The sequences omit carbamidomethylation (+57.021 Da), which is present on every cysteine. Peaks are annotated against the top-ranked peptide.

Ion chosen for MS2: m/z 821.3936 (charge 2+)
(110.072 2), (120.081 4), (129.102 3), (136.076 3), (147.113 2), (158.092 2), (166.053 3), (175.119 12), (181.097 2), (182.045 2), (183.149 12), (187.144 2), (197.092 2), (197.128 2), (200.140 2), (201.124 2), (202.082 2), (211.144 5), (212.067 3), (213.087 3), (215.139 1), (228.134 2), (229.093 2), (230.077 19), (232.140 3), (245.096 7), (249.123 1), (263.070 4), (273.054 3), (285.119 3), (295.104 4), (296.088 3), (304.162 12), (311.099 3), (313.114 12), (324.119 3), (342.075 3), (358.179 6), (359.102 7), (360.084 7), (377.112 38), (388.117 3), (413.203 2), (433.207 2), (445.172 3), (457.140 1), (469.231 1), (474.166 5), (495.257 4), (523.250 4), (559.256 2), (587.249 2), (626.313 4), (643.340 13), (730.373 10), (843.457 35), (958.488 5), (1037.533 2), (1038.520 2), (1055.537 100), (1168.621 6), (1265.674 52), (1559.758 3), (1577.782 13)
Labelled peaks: 158.092 is y1-NH3; 175.119 is y1; 183.149 is internal-PL-CO; 201.124 is internal-LS; 202.082 is a2; 211.144 is internal-PL; 212.067 is b2-H2O; 213.087 is internal-PD; 230.077 is b2; 245.096 is internal-M(+15.99)P; 263.070 is internal-DM(+15.99); 304.162 is y2; 313.114 is b3-CH4SO; 358.179 is internal-M(+15.99)PL; 359.102 is b3-H2O; 360.084 is b3-NH3; 377.112 is b3; 413.203 is internal-PDLS; 433.207 is y3; 457.140 is b4-NH3; 469.231 is internal-PLEE; 474.166 is b4; 523.250 is b5-CH4SO; 559.256 is a5; 587.249 is b5; 626.313 is y5-NH3; 643.340 is y5; 730.373 is y6; 843.457 is y7; 958.488 is y8; 1037.533 is y9-H2O; 1038.520 is y9-NH3; 1055.537 is y9; 1168.621 is y10; 1265.674 is y11
Rank 1: NDM(+15.99)PLPDLSPLEER
Probability correct: 0.99
Elemental formula: C69H112N18O26S | Calculated mass: 1640.7716 Da | Precursor error: +0.6 ppm | Explained intensity: 82% | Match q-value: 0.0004 | Measured neutral mass: 1640.773 Da | Order not shown by the fragments: N1-D2, P10-L11

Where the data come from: The study's record names Spodoptera frugiperda and Trichoplusia ni. Experimental condition: strain: Sf21; material: cells; extract: tryptic peptides, high pH reversed-phase prefractionated; method: MaxQuant Andromeda peak list, HCD FTMS. Digestion of the proteins employed trypsin. Fragment m/z values are singly charged equivalents where a charge could be assigned, and as recorded otherwise.